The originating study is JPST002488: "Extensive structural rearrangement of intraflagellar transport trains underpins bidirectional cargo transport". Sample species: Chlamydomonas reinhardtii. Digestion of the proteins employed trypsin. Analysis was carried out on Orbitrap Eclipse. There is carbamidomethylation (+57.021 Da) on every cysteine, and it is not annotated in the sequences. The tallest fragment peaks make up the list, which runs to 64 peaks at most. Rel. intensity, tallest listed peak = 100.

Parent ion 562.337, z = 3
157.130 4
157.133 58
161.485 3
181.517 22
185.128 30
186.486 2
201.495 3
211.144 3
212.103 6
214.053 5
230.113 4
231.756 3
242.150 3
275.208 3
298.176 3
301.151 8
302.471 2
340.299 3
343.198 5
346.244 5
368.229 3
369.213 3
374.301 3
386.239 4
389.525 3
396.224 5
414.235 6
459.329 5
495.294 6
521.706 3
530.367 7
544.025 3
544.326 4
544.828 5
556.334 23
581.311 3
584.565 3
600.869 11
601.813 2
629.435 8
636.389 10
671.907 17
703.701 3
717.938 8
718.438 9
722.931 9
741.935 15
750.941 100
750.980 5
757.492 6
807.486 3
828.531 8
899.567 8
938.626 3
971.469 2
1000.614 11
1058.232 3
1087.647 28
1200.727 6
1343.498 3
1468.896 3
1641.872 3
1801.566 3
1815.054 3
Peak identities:
mz,ion
275.208,y(2)
346.244,y(3)
459.329,y(4)
530.367,y(5)
629.435,y(6)
757.492,y(7)
828.531,y(8)
899.567,y(9)
1000.614,y(10)
1087.647,y(11)
544.326,y(11)++
1200.727,y(12)
600.869,y(12)++
636.389,y(13)++
671.907,y(14)++
750.941,y(16)++
807.486,y(17)++
185.128,b(2)
242.150,b(3)
343.198,b(4)
414.235,b(5)
741.935,y(16)-H2O++
396.224,b(5)-H2O
157.133,a(2)
386.239,a(5)
556.334,prec-H2O+++
212.103,int(GTA-H2O)
230.113,int(GTA)
301.151,int(GTAA)
544.828,y(11)++ iso1
Ranked matches:
1. ALGTAALSTAAQVAIAKK [0.99]
Mods: none; Formula: C74H133N21O23; Explained intensity: 75%; Bond coverage: 16 of 17; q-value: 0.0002; Protein match: 1,3-beta-glucan synthase (CHLRE_03g198200v5, A0A2K3DYT3); Observed mass: 1683.989 Da; Order taken from the database: none